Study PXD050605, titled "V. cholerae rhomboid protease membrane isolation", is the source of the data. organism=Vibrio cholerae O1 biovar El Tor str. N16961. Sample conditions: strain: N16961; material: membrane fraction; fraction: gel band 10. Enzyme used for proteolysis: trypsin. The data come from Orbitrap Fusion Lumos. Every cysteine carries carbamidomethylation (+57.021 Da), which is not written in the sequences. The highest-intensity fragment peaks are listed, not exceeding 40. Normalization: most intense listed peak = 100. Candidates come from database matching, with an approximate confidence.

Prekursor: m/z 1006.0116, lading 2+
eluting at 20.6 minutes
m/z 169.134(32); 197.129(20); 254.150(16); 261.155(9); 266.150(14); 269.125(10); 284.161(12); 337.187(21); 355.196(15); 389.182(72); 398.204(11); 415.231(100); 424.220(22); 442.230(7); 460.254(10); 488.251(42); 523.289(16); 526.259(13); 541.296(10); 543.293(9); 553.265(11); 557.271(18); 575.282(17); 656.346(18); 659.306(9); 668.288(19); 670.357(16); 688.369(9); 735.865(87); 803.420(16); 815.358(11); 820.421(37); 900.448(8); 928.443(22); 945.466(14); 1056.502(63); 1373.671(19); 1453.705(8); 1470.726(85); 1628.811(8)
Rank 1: VSPVGTPPTQEDFLQPGNK
Probability: 90%
Runners-up: none found
Mods: none
Monoisotopic mass: 2010.0058 Da
Error: +1.4 ppm
Matched intensity: 56%
Protein: Fructose-1,6-bisphosphatase class 1 (fbp, Q9KP35)
Protein's organism: Vibrio cholerae
Neutral mass: 2010.009 Da
Residues the ladder does not order: V1-P3, V4-T6, P8-L14, P16-G17, N18-K19
Peak annotations: 169.134 -> int(PV-CO); 197.129 -> int(PV); 254.150 -> int(PVG); 261.155 -> y2; 266.150 -> b3-H2O; 269.125 -> int(PGN); 284.161 -> b3; 355.196 -> int(PVGT); 398.204 -> y4-NH3; 415.231 -> y4; 424.220 -> int(PPTQ); 523.289 -> b6-H2O; 526.259 -> y5-NH3; 541.296 -> b6; 543.293 -> y5; 553.265 -> int(PPTQE); 668.288 -> int(PPTQED); 735.865 -> y13++; 1373.671 -> y12; 1453.705 -> y13-NH3; 1470.726 -> y13